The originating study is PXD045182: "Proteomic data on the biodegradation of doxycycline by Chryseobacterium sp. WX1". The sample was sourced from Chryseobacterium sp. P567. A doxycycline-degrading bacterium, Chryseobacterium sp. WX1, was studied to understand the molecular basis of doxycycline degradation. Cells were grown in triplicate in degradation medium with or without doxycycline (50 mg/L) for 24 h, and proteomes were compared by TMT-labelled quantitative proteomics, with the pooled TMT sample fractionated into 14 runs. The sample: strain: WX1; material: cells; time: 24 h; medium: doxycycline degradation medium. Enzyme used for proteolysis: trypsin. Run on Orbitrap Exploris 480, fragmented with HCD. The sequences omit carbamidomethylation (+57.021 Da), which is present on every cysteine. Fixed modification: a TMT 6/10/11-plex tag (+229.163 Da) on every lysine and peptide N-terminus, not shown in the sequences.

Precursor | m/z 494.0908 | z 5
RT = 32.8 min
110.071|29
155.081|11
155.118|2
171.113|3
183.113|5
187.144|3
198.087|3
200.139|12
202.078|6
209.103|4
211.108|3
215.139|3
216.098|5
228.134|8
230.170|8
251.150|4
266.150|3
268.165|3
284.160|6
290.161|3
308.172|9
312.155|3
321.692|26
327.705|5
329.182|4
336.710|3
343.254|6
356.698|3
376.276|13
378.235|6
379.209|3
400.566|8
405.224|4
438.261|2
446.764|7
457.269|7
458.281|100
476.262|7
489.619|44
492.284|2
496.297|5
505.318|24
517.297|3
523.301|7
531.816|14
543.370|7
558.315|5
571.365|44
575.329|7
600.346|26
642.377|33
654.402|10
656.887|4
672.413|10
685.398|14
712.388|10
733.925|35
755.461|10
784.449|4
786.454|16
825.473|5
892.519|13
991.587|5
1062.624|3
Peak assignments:
mz,ion
110.071,H immonium
155.081,internal PG
171.113,internal GI
187.144,internal IT-CO
198.087,internal TN-H2O
200.139,internal NL-CO
209.103,internal HA
215.139,internal IT
216.098,internal TN
228.134,internal NL
230.170,cleaved tag
251.150,internal IH
268.165,internal PGI
308.172,internal GIH
321.692,y3^2
329.182,internal ITN
343.254,b1
376.276,y1
378.235,y4^2
379.209,internal GIHA
400.566,y8^3
405.224,internal PGIH
438.261,y9^3
446.764,y5^2
457.269,y10^3
458.281,b2
476.262,internal PGIHA
489.619,y11^3
496.297,y6^2
505.318,y2
523.301,y12^3
531.816,y7^2
543.370,a3
571.365,b3
575.329,internal PGIHAV
600.346,y8^2
642.377,y3
654.402,b4-H2O
656.887,y9^2
672.413,b4
685.398,y10^2
733.925,y11^2
755.461,y4
784.449,y12^2
786.454,b5
892.519,y5
991.587,y6
1062.624,y7
Best candidate: LDITNLTPGIHAVHIHEK
Assignment confidence: 0.90
Could also be: LEVTNLTPGIHAVHIHEK - 0.10
Formula: C106[13C]8H186N28[15N]2O30; Calculated mass: 2465.4160 Da; Error: +0.6 ppm; Cleavages seen: 17 of 17; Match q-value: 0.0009; Source protein: Superoxide dismutase family protein (EU348_19070, A0A411DS59); Residues: 52-69; Order not fixed by the main ion series: none